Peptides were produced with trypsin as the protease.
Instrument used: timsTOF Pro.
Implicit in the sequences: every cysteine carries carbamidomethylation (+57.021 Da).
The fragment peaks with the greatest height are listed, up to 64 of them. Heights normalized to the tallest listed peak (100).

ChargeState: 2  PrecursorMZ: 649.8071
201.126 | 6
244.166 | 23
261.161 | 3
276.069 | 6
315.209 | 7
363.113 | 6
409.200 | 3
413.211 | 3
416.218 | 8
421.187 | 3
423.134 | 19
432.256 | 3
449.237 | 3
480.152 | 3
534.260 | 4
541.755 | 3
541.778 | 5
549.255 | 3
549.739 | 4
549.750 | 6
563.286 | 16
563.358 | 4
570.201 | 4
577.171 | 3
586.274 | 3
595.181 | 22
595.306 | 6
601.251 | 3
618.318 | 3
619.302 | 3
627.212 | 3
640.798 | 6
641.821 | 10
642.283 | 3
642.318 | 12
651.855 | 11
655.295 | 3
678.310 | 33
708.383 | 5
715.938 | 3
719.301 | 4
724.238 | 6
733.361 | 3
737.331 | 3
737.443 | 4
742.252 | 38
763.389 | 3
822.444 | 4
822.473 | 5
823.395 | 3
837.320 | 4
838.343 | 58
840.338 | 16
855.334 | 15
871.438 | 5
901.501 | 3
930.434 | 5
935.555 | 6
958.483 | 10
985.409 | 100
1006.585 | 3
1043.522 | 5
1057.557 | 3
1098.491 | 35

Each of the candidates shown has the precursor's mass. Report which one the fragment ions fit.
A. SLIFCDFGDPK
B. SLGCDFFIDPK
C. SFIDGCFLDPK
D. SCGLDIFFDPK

It is A, SLIFCDFGDPK. Totals of matched b and y ions: 9 for A, 4 for B, 1 for C and 1 for D.

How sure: 99%
Peaks accounted for: 244.166 = y_2, 416.218 = y_4, 563.286 = y_5, 678.310 = y_6, 838.343 = y_7, 985.409 = y_8, 1098.491 = y_9, 549.750 = y_9++, 201.126 = b_2, 640.798 = precursor-H2O++, 261.161 = int(IF), 423.134 = int(FCD), 480.152 = int(CDFG), 570.201 = int(FCDF)